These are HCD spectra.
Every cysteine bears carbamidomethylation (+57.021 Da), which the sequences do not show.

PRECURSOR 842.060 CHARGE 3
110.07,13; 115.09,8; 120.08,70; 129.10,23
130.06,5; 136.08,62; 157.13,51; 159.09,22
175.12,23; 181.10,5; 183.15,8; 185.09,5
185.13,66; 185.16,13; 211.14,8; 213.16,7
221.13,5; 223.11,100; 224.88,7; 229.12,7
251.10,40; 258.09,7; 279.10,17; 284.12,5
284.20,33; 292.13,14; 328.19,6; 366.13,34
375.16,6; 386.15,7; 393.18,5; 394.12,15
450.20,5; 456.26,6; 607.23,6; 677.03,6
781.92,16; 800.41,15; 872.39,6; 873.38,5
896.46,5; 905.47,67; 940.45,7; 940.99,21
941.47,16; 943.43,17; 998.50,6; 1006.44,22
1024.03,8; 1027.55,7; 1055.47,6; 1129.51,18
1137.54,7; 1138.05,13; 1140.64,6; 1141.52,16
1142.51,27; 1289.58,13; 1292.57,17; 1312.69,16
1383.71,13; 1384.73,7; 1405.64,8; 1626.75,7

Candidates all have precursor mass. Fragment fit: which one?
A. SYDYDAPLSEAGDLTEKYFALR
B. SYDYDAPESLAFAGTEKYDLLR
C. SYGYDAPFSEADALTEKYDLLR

The answer is A. Matching the b and y ions to the spectrum gives 12 for A, 9 for B and 3 for C.

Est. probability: 0.90
Labelled peaks:
y1 +R 175.12
y8 1027.55
y9 +L 1140.64
y11 +GD 1312.69
y12 +A 1383.71
y14^2 +SE 800.41
y16^2 +PL 905.47
y17^2 +A 940.99
y18^2 +D 998.50
y20^2 +DY 1137.54
b2 +SY 251.10
b3 +D 366.13
y16-H2O^2 896.46
a2 223.11
AL-CO internal 157.13
PL-CO internal 183.15
AL internal 185.13
PL internal 211.14
DL internal 229.12
YD internal 279.10
DAP internal 284.12
DYD internal 394.12
immonium F 120.08
immonium Y 136.08
y20^2 isotope 1138.05